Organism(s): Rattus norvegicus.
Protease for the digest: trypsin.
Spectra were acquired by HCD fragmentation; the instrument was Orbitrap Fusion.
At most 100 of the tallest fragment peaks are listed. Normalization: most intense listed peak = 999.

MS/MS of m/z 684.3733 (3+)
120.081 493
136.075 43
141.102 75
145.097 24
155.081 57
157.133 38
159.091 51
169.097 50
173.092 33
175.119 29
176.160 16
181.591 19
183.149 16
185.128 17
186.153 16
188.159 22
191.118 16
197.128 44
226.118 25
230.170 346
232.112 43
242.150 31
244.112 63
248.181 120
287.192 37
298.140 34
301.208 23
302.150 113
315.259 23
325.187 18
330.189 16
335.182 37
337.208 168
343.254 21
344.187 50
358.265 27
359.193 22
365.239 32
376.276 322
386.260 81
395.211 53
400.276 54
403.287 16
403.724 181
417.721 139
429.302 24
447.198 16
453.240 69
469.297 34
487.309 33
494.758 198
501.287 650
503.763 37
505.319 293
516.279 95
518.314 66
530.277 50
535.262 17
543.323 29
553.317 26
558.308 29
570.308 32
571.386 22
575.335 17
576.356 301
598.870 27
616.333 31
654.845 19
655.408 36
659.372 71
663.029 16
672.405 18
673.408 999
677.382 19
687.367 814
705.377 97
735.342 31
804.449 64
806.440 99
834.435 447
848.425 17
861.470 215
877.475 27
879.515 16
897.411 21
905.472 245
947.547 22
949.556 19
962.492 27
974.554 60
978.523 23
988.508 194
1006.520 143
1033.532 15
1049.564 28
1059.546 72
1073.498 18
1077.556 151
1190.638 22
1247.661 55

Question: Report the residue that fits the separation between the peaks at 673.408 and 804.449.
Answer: Peak-to-peak difference 131.041; matches methionine (M), residue mass 131.040.

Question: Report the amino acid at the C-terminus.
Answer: Residue: lysine (K).

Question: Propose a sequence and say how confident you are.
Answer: {"[TMT6plex]-GVDWFATAIGMPAEK[TMT6plex]": "99%"}

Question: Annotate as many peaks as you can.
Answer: 120.081 is F immonium, 141.102 is internal-PA-CO, 145.097 is internal-AT-CO, 155.081 is internal-AT-H2O, 157.133 is internal-AI-CO, 159.091 is W immonium, 169.097 is internal-PA, 173.092 is internal-AT, 185.128 is internal-AI, 230.170 is whole tag, 242.150 is internal-AIG, 287.192 is b1, 298.140 is internal-PAE, 337.208 is y4 2+, 358.265 is a2, 376.276 is y1, 386.260 is b2, 487.309 is y2-H2O, 501.287 is b3, 505.319 is y2, 576.356 is y3, 659.372 is a4, 673.408 is y4, 687.367 is b4, 804.449 is y5, 806.440 is a5, 834.435 is b5, 861.470 is y6, 877.475 is a6, 905.472 is b6, 974.554 is y7, 978.523 is a7, 988.508 is b7-H2O, 1006.520 is b7, 1049.564 is a8, 1059.546 is b8-H2O, 1077.556 is b8, 1190.638 is b9, 1247.661 is b10